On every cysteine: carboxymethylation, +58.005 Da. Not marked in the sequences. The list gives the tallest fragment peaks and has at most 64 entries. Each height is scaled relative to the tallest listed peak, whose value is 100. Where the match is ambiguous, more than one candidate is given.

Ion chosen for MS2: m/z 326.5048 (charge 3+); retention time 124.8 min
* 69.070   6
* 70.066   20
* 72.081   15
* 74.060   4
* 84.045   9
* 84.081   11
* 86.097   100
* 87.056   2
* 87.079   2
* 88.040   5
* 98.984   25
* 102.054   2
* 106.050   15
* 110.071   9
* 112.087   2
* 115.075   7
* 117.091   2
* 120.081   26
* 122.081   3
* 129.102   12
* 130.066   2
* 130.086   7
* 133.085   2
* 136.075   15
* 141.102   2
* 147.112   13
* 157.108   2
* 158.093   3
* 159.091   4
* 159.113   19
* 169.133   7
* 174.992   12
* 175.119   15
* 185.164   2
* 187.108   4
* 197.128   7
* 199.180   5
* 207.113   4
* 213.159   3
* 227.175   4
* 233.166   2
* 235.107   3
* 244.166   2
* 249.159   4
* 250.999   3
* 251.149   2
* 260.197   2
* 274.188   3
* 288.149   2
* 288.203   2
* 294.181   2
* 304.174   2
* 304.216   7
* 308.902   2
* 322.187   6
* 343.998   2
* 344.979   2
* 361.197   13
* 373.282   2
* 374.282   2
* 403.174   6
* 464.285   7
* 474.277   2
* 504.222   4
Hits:
  RMDTIWR	95%
Theoretical neutral mass: 976.4913 Da | Precursor error: +1.3 ppm | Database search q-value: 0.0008 | Neutral mass: 976.493 Da | Residues whose order the peaks leave open: R1-M2
Peak identities: 74.060 (imm(T)) | 86.097 (imm(L/I)) | 88.040 (imm(D)) | 112.087 (imm(R-NH3)) | 157.108 (y1-H2O) | 158.093 (y1-NH3) | 159.091 (imm(W)) | 175.119 (y1) | 288.149 (b2) | 361.197 (y2) | 403.174 (b3) | 474.277 (y3) | 504.222 (b4)

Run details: Organisms in this study: Callithrix jacchus and Mus musculus. The study tracks how the protein composition of the postsynaptic density changes during brain development in mice (2 to 12 weeks) and common marmosets (0 to 24 months) using label-free proteomics of purified postsynaptic density fractions. This dataset holds a single marmoset brain run, so it supports no within-dataset comparison. The sample: health: normal; time: adult; extract: postsynaptic density fraction. The enzyme used for digestion was trypsin. These are HCD spectra acquired on Q Exactive HF-X.